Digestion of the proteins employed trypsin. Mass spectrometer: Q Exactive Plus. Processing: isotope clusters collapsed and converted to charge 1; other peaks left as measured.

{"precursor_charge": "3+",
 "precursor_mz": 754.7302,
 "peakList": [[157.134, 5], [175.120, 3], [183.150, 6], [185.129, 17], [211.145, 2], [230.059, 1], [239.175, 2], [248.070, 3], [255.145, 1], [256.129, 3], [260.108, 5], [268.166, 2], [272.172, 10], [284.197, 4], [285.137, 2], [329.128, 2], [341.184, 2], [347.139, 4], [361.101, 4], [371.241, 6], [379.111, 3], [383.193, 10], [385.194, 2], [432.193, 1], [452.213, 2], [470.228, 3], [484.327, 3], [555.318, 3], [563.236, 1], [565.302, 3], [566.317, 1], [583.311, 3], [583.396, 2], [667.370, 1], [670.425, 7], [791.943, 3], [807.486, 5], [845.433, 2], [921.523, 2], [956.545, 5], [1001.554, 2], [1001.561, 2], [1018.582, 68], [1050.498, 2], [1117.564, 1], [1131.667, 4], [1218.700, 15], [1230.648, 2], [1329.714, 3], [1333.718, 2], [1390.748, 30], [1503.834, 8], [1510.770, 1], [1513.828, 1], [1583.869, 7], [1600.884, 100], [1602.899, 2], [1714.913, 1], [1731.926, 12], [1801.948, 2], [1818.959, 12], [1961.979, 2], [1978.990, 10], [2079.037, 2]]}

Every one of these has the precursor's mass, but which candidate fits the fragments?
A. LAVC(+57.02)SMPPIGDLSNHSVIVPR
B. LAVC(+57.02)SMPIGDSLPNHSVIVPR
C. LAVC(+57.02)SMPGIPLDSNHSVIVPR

LAVC(+57.02)SMPIGDSLPNHSVIVPR (B). Matched b and y ions by option: 15 for A, 21 for B and 17 for C.

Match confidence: 99%
Peaks accounted for: [(157.13, "a2"), (175.12, "y1"), (183.15, "internal-PI-CO"), (185.13, "b2"), (211.15, "internal-PI"), (230.06, "internal-C(+57.02)S-H2O"), (248.07, "internal-C(+57.02)S"), (255.15, "y2-NH3"), (260.11, "internal-VC(+57.02)"), (268.17, "internal-PIG"), (272.17, "y2"), (284.20, "b3"), (329.13, "internal-VC(+57.02)S-H2O"), (347.14, "internal-VC(+57.02)S"), (361.10, "internal-C(+57.02)SM-H2O"), (371.24, "y3"), (379.11, "internal-C(+57.02)SM"), (383.19, "internal-PIGD"), (470.23, "internal-PIGDS"), (484.33, "y4"), (583.31, "internal-PIGDSL"), (583.40, "y5"), (667.37, "y12++"), (670.43, "y6"), (791.94, "y15-H2O++"), (807.49, "y7"), (921.52, "y8"), (1001.55, "y9-NH3"), (1018.58, "y9"), (1131.67, "y10"), (1218.70, "y11"), (1333.72, "y12"), (1390.75, "y13"), (1503.83, "y14"), (1583.87, "y15-NH3"), (1600.88, "y15"), (1714.91, "y16-NH3"), (1731.93, "y16"), (1801.95, "y17-NH3"), (1818.96, "y17"), (1961.98, "y18-NH3"), (1978.99, "y18")]